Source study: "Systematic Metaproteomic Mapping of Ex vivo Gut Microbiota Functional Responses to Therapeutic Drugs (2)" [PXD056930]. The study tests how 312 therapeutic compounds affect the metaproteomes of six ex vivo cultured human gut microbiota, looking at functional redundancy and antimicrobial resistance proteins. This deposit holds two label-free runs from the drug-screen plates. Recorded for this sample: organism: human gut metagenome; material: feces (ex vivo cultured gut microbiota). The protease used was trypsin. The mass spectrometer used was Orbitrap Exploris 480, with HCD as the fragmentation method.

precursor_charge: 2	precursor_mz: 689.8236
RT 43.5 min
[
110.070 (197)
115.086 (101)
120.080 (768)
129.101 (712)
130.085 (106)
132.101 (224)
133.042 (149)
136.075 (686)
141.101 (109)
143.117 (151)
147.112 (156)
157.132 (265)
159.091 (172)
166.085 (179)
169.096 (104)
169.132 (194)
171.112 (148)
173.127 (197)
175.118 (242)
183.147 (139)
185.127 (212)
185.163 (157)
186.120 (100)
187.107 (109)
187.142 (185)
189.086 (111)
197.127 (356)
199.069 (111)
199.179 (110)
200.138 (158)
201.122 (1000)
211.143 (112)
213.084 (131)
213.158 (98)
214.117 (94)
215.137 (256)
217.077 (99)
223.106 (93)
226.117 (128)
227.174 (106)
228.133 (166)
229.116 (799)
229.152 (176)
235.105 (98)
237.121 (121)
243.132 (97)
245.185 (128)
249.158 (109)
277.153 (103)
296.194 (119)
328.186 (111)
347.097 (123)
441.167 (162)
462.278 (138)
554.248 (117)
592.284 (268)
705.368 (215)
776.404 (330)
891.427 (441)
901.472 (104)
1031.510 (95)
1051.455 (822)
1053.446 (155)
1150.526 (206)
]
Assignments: 175.118 is y1, 592.284 is y5, 705.368 is y6, 776.404 is y7, 891.427 is y8, 1051.455 is y9, 1150.526 is y10, 229.116 is b2, 328.186 is b3, 201.122 is a2, 347.097 is internal C(cam)DA, 133.042 is C(cam) immonium
Peptide candidates:
- DLVC(cam)DAINTAMR [99%]
Elemental formula: C55H95N17O20S2; Share of listed intensity explained: 34%; Bond coverage: 7 of 11; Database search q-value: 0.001; Neutral mass: 1377.633 Da; Termini: one end was not made by the enzyme